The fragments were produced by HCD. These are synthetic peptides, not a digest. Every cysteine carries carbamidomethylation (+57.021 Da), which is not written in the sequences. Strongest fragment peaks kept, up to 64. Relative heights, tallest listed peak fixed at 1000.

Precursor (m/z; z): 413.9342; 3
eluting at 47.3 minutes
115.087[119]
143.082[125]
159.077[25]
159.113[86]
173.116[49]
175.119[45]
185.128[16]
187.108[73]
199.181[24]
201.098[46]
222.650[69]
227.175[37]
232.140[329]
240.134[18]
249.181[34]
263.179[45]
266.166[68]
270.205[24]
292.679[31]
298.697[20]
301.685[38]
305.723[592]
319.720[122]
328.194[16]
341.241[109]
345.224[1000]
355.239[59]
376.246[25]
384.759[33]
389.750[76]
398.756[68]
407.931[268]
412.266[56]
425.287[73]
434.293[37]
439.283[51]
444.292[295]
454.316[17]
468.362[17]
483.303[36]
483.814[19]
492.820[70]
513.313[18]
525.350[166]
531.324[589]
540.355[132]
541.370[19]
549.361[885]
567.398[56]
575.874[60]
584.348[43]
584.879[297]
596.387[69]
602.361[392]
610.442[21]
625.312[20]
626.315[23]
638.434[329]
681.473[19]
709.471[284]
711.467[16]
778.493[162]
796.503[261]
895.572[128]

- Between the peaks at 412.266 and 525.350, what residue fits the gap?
  It works out to 113.084, which fits leucine or isoleucine (L/I) (residue mass 113.084).

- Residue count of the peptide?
  It contains 12 residues.

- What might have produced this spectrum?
  AALRLLASVLGR
Conf.: confident

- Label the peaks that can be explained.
  115.087,a(2)
143.082,b(2)
159.077,internal AS
159.113,internal SV-CO
173.116,y(3)^2
175.119,y(1)
185.128,internal AL
187.108,internal SV
199.181,internal LL-CO
222.650,y(4)^2
227.175,internal LL
232.140,y(2)
263.179,b(5)^2
266.166,y(5)^2
292.679,y(6)-H2O^2
301.685,y(6)^2
319.720,b(6)^2
328.194,y(3)-NH3
345.224,y(3)
355.239,b(7)^2
389.750,b(8)-H2O^2
398.756,b(8)^2
407.931,parent-H2O^3
412.266,b(4)
439.283,b(9)-H2O^2
444.292,y(4)
454.316,internal ALRL
483.814,y(9)-H2O^2
492.820,y(9)^2
513.313,y(5)-H2O
525.350,b(5)
531.324,y(5)
540.355,y(10)-H2O^2
549.361,y(10)^2
575.874,y(11)-H2O^2
584.348,y(6)-H2O
584.879,y(11)^2
602.361,y(6)
610.442,a(6)
638.434,b(6)
681.473,a(7)
709.471,b(7)
778.493,b(8)-H2O
796.503,b(8)
895.572,b(9)

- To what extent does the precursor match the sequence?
  Error in ppm: -1.2 (calculated m/z 413.9347).